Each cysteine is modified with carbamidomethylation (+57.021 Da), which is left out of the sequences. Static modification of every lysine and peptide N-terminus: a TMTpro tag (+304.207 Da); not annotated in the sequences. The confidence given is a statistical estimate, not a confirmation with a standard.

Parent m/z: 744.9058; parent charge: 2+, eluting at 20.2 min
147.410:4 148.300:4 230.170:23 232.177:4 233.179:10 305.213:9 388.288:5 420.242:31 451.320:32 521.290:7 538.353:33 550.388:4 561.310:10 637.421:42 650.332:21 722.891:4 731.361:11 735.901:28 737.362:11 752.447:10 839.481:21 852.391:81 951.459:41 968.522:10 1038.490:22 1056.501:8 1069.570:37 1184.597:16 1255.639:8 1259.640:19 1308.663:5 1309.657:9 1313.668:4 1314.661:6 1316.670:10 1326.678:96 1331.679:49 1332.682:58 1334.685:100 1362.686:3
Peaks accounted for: 305.21 intact tag, 420.24 b1, 451.32 y1, 521.29 b2, 538.35 y2, 637.42 y3, 650.33 b3, 735.90 precursor-18^2, 737.36 b4, 752.45 y4, 839.48 y5, 852.39 b5, 951.46 b6, 968.52 y6, 1038.49 b7, 1069.57 y7
Call: DTESDVSK - high
Modifications: only the fixed ones
Formula: C50[13C]14H107N11[15N]4O24
Monoisotopic mass: 1487.7964 Da
Error: +0.4 ppm
Explained intensity: 48%
Backbone bonds with an ion: 7 of 7
Observed mass: 1487.797 Da

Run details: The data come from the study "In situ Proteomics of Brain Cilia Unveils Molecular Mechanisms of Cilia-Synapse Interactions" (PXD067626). Origin (species): Mus musculus. Recorded for this sample: extract: streptavidin-enriched biotinylated proteins; fraction: fraction 1. The digestion used trypsin. Fragmentation method: HCD.